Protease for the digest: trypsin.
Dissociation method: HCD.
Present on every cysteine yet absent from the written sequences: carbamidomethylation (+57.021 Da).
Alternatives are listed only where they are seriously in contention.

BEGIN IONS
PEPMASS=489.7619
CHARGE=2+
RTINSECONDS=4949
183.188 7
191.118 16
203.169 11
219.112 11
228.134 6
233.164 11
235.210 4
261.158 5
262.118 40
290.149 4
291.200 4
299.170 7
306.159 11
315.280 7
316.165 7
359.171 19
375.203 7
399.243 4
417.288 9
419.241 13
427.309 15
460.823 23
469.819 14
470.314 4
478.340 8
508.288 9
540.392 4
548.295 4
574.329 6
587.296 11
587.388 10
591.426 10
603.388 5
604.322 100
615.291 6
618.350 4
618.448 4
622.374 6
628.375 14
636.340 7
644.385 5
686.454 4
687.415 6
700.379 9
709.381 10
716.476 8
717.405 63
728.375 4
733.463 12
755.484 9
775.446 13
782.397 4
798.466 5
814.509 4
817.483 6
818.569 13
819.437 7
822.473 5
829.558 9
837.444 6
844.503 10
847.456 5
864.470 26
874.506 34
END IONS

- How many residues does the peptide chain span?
  Peptide length = 8 residues.

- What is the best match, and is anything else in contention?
  (carb)-AFLNAIMR
Confidence: very strong
Other possibilities: -

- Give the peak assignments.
  - 306.159: y2
- 419.241: y3
- 604.322: y5
- 717.405: y6
- 864.470: y7
- 262.118: b2
- 375.203: b3
- 587.296: y5-17
- 700.379: y6-17
- 299.170: int. LNA

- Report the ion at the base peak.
  The m/z 604.322 peak is y5, meaning the last 5 residues (NAIMR), charge 1+.